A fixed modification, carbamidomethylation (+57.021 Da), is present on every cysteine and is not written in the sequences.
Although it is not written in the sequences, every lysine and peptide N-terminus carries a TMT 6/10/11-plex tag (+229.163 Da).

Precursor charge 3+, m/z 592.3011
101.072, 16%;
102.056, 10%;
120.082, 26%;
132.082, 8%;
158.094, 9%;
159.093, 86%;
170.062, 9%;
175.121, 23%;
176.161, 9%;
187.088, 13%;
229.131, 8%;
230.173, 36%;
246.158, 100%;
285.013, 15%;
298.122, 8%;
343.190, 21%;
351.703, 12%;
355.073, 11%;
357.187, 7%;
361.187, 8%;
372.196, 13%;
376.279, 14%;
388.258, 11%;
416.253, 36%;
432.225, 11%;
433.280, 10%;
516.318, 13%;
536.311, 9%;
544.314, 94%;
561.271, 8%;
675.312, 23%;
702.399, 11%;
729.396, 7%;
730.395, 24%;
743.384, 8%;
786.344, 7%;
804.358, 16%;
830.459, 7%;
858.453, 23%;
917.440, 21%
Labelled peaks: y1 +R at 175.121; y2 +A at 246.158; y3 +D at 361.187; y4 +A at 432.225; y5 +E at 561.271; y6 +N at 675.312; y7 +E at 804.358; y8 +L at 917.440; b1 +W at 416.253; b2 +Q at 544.314; b3 +W at 730.395; b4 +Q at 858.453; y1-NH3 at 158.094; y2-NH3 at 229.131; y7-H2O at 786.344; a1 at 388.258; a2 at 516.318; a3 at 702.399; a4 at 830.459; immonium Q at 101.072; immonium E at 102.056; immonium W at 159.093; tag ion at 230.173
Ranking:
* WQWQLENEADAR: high
Mods: only the fixed ones; Calculated monoisotopic mass: 1773.8637 Da; Precursor error: +10.0 ppm; Matched intensity: 75%; Protein: Trichohyalin (Tchh, A0A0B4J1F9); Precursor neutral mass: 1773.881 Da

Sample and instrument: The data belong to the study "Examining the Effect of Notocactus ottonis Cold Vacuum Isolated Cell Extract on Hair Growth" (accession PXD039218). Experimental condition: organism: Mus musculus; material: skin; treatment: vehicle (propylene glycol, ethanol, water); time: 1 week; fraction: 4. The proteins were cleaved with trypsin. The fragmentation method was HCD, and the measurements were made on Q Exactive.